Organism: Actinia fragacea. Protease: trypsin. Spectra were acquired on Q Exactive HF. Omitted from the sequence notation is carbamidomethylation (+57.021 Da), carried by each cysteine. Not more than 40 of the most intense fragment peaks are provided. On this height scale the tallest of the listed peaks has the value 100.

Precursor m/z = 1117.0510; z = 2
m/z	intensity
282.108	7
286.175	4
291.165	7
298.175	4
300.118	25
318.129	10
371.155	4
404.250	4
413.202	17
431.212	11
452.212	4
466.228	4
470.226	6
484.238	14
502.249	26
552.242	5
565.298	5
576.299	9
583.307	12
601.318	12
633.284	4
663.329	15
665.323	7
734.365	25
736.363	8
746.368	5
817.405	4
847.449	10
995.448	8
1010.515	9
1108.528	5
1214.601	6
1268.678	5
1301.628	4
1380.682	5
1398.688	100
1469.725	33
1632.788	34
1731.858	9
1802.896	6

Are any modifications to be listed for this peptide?
No, none to report.

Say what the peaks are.
1398.688 = y14 | 1632.788 = y16 | 1469.725 = y15 | 502.249 = b5 | 300.118 = b3-H2O | 734.365 = y8 | 413.202 = b4-H2O | 663.329 = y7 | 484.238 = b5-H2O | 583.307 = b6-H2O | 601.318 = b6 | 431.212 = b4 | 847.449 = y9 | 318.129 = b3 | 1731.858 = y17 | 1010.515 = y10 | 576.299 = y6 | 291.165 = y3 | 1802.896 = y18 | 1214.601 = y12 | 1380.682 = y14-H2O | 552.242 = int(PSGFY) | 746.368 = b7-H2O | 817.405 = b8-H2O | 286.175 = int(TIA) | 1301.628 = y13 | 404.250 = y4

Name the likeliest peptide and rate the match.
1. DTTIAVYAPSGFYIASGDISGK - confident, 99%

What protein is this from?
Actin-interacting protein 1 (LOC116298675, A0A6P8ICY5, Actinia tenebrosa), residues 60 to 81.

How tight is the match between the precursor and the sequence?
Theoretical m/z = 1117.0548, thus error = -3.4 ppm.